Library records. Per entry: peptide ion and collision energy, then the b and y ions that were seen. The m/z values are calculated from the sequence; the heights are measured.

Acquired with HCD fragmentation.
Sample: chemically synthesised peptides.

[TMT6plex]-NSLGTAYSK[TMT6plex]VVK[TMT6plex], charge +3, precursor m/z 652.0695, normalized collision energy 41
344.213 43 b1
376.276 100 y1
431.245 45 b2
466.339 8 y4 2+
475.344 40 y2
509.855 12 y5 2+
544.329 22 b3
574.413 27 y3
591.387 12 y6 2+
601.351 20 b4
626.905 10 y7 2+
677.429 10 y8 2+
690.898 30 b9 2+
702.398 27 b5
705.940 22 y9 2+
740.432 15 b10 2+
762.482 10 y10 2+
773.435 25 b6
789.966 10 b11 2+
805.998 15 y11 2+
931.670 5 y4
936.499 20 b7
1018.703 12 y5
1023.531 10 b8
1181.766 10 y6
1252.803 8 y7
1410.872 5 y9

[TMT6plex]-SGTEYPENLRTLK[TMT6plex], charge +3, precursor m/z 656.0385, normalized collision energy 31
317.202 16 b1
373.758 4 y4 2+
374.224 8 b2
376.276 55 y1
430.300 13 y5 2+
475.271 11 b3
487.321 100 y6 2+
489.360 30 y2
590.407 60 y3
600.369 20 y8 2+
604.314 97 b4
681.901 94 y9 2+
688.854 32 b10 2+
739.378 22 b11 2+
746.422 15 y10 2+
767.377 88 b5
795.920 9 b12 2+
796.946 17 y11 2+
825.457 37 y12 2+
993.473 45 b7
1107.516 15 b8
1199.731 15 y8
1220.600 6 b9

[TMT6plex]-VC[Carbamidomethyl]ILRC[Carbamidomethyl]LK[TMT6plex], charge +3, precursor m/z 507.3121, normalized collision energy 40
325.199 2 y3 2+
329.239 38 b1
376.276 82 y1
403.249 4 y4 2+
436.273 22 b5 2+
459.791 6 y5 2+
489.269 100 b2
489.360 48 y2
516.288 7 b6 2+
516.333 3 y6 2+
572.830 4 b7 2+
596.349 31 y7 2+
602.353 71 b3
649.390 71 y3
715.437 27 b4
805.492 2 y4
871.539 2 b5
918.576 2 y5
1031.660 2 y6
1144.653 2 b7

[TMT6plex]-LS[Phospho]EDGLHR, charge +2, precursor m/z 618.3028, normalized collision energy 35
175.119 100 y1
312.178 9 y2
343.254 19 b1
482.283 93 y4
597.310 16 y5
726.353 13 y6
754.322 14 b4
1061.487 5 b7